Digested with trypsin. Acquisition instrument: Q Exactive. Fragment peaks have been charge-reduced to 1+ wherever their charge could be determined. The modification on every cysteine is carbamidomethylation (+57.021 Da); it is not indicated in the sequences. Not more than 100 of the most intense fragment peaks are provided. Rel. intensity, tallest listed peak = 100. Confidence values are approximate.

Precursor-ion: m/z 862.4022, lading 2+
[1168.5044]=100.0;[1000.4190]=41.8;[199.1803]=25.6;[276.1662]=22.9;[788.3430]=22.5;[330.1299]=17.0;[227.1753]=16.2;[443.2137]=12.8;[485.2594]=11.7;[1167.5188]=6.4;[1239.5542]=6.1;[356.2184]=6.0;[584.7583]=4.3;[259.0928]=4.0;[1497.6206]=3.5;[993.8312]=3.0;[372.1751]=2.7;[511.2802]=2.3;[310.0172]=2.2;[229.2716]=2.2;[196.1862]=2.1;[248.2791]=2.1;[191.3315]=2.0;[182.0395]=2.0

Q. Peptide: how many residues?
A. A total of 15 residues.

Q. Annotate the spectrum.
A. 1168.5044 = y10, 1000.4190 = y8, 199.1803 = a2, 276.1662 = y2, 788.3430 = y6, 330.1299 = internal EEA, 227.1753 = b2, 443.2137 = internal IEEA, 485.2594 = b4, 1239.5542 = y11, 356.2184 = b3, 584.7583 = y10²⁺, 259.0928 = internal EE, 1497.6206 = y13, 372.1751 = internal IEE

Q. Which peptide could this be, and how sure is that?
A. IIEEAPAPN(deam)MEHDTR (firm)